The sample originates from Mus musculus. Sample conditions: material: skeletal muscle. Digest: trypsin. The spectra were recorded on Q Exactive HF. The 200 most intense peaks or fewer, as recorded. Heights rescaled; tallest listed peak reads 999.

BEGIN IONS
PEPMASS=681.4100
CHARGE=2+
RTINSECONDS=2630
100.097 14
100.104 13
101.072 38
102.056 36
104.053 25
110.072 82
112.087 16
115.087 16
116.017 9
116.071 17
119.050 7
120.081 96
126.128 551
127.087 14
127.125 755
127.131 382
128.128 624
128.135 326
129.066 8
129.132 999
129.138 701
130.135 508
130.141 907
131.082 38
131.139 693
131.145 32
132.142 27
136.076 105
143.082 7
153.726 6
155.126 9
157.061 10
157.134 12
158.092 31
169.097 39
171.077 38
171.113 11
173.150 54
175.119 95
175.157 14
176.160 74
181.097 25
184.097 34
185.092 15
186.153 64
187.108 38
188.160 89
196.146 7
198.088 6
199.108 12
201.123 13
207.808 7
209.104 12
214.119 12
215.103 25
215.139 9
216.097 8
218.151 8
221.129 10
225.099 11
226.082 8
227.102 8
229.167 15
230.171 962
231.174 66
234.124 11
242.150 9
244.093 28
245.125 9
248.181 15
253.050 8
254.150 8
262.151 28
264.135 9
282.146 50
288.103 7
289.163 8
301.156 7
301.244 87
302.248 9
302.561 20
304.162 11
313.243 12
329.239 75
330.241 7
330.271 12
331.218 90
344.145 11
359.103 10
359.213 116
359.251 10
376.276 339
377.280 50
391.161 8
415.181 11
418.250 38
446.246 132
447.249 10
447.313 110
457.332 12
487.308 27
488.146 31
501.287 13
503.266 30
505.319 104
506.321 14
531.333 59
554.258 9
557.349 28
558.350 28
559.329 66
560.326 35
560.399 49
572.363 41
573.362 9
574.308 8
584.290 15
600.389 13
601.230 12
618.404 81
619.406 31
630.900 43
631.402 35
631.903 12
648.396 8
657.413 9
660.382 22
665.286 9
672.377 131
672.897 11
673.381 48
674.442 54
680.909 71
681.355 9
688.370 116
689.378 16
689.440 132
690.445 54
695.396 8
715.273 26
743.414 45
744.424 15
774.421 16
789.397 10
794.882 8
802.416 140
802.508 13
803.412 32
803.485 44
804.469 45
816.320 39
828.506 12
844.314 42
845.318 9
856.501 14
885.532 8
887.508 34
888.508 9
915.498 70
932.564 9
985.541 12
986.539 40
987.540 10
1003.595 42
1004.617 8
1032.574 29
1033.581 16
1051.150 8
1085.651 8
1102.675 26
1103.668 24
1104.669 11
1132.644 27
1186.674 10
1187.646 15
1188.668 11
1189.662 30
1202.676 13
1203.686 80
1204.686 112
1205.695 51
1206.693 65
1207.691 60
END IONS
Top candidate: [+229.1629]-ESIENLAK[+229.1629] [very high, 99%]
Elemental formula: C54[13C]8H106N12[15N]2O19 | Error: +6.4 ppm | Share of listed intensity explained: 71% | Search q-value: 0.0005 | Source protein: Nidogen-1 (Nid1, P10493) | Precursor neutral mass: 1360.805 Da
Annotation: imm E 102.056 | tag reporter 126.128 | tag reporter 127.125 | tag reporter 127.131 | tag reporter 128.128 | tag reporter 128.135 | tag reporter 129.132 | tag reporter 129.138 | tag reporter 130.135 | tag reporter 130.141 | tag reporter 131.139 | tag reporter 131.145 | tag reporter isotope 132.142 | intact tag 230.171 | intact tag isotope 231.174 | a1+ 331.218 | b1+ 359.213 | y1-NH3+ 359.251 | y1+ 376.276 | y1+ isotope 377.280 | a2+ 418.250 | b2+ 446.246 | b2+ isotope 447.249 | y2+ 447.313 | a3+ 531.333 | b3+ 559.329 | y3+ 560.399 | y4-NH3+ 657.413 | a4+ 660.382 | parent-NH3++ 672.897 | y4+ 674.442 | b4+ 688.370 | b4+ isotope 689.378 | a5+ 774.421 | b5+ 802.416 | y5+ 803.485 | a6+ 887.508 | a6+ isotope 888.508 | b6+ 915.498 | b7+ 986.539 | b7+ isotope 987.540 | y7+ 1003.595